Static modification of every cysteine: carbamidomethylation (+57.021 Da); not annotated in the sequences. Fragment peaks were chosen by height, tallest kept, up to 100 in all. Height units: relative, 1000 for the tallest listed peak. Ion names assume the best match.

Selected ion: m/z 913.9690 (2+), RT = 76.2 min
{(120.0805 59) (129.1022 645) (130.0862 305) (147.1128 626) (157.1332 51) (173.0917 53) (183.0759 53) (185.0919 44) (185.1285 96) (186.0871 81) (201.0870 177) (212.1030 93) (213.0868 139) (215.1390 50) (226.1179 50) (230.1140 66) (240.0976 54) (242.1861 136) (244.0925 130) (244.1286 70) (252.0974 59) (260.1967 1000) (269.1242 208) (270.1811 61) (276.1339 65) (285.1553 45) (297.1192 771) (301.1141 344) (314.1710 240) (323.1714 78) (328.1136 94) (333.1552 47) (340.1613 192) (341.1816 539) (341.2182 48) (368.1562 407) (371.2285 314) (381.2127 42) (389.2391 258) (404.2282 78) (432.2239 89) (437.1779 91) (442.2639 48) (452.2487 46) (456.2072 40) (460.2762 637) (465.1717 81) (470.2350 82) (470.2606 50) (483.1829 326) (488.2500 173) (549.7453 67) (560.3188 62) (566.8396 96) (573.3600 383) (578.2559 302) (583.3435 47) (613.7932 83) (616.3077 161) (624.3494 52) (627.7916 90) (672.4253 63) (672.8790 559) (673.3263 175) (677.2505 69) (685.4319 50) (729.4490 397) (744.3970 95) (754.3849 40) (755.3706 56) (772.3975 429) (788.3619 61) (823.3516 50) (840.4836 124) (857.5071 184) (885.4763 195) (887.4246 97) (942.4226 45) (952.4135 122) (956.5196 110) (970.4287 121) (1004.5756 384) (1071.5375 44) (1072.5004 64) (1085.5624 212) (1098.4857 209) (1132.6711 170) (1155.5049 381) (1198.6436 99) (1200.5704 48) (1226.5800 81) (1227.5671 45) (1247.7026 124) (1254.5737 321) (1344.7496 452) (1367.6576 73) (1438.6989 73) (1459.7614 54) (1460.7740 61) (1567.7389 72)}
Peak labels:
mz,ion
147.1128,y1+
260.1967,y2+
389.2391,y3+
460.2762,y4+
573.3600,y5+
672.4253,y6+
729.4490,y7+
857.5071,y8+
1004.5756,y9+
1132.6711,y10+
566.8396,y10++
1247.7026,y11+
624.3494,y11++
1344.7496,y12+
672.8790,y12++
183.0759,b2+
240.0976,b3+
297.1192,b4+
368.1562,b5+
483.1829,b6+
823.3516,b9+
970.4287,b10+
1098.4857,b11+
549.7453,b11++
1155.5049,b12+
578.2559,b12++
1254.5737,b13+
627.7916,b13++
1367.6576,b14+
1438.6989,b15+
1567.7389,b16+
129.1022,y1-H2O+
130.0862,y1-NH3+
242.1861,y2-H2O+
371.2285,y3-H2O+
442.2639,y4-H2O+
840.4836,y8-NH3+
465.1717,b6-H2O+
677.2505,b8-H2O+
952.4135,b10-H2O+
212.1030,a3+
269.1242,a4+
340.1613,a5+
1226.5800,a13+
157.1332,internal IA-CO
173.0917,internal AE-CO
185.0919,internal DP-CO
185.1285,internal IA
186.0871,internal QG
201.0870,internal AE
213.0868,internal DP
244.0925,internal GAD
244.1286,internal DK
270.1811,internal GVI
276.1339,internal FQ
285.1553,internal QGV
301.1141,internal GGAD
314.1710,internal IAE
328.1136,internal DPD
333.1552,internal FQG
341.1816,internal PDK
341.2182,internal GVIA
404.2282,internal KFQ
432.2239,internal FQGV
456.2072,internal DPDK
488.2500,internal PDKF
616.3077,internal PDKFQ
673.3263,internal PDKFQG
120.0805,immonium F
Proposed sequence: (pyro)-QAGGADPDKFQGVIAELK 99%
Modifications: cyclisation to pyroglutamate on the N-terminus
Monoisotopic mass: 1825.9210 Da
Share of listed intensity explained: 85%
Bonds covered: 16 of 17
Protein match: Collagen alpha-1(XVIII) chain (COL18A1, P39060)
Location: 622-639
Species: Homo sapiens

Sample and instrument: The sample originates from Homo sapiens. Sample details: clinical group: histologically normal; time: adult; material: gallbladder; extract: basic reversed-phase peptide fractionation; method: basic reversed-phase fractionation, LTQ Orbitrap Elite; fraction: 07. Fragmentation by HCD.